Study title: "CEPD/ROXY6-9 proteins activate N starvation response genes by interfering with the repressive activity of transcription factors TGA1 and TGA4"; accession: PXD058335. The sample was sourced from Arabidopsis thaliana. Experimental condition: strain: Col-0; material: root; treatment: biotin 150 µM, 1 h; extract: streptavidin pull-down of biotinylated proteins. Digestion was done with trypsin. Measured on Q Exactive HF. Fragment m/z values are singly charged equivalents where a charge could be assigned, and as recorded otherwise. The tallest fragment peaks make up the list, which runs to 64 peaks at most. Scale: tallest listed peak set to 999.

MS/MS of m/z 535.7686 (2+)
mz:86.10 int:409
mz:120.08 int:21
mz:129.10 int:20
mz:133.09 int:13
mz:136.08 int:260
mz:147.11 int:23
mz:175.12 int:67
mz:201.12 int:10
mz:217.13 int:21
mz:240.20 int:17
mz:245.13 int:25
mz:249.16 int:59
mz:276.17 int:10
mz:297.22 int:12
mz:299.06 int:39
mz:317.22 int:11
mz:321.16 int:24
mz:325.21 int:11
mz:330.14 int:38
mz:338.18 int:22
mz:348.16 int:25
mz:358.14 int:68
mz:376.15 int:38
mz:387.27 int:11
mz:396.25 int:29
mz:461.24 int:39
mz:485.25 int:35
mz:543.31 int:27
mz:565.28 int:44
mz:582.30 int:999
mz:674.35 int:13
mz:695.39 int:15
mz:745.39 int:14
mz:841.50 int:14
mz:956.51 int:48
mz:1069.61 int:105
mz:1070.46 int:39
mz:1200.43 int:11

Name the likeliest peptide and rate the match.
1. (-17.03)-QTYIPFYR, firm

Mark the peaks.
[(86.10, "imm. L/I"), (120.08, "imm. F"), (136.08, "imm. Y"), (175.12, "y1"), (217.13, "PF-CO internal"), (245.13, "PF internal"), (321.16, "y2-NH3"), (338.18, "y2"), (348.16, "a3"), (358.14, "b3-H2O"), (376.15, "b3"), (485.25, "y3"), (565.28, "y4-NH3"), (582.30, "y4"), (695.39, "y5")]

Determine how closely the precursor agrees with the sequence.
A theoretical m/z of 535.7689 puts the error at -0.6 ppm.

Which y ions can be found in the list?
y1, y2, y3, y4 and y5.

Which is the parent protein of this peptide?
ATP-dependent 6-phosphofructokinase 3 (PFK3, Q94AA4), residues 417 to 424 (not unique: other genes encoding it, 2).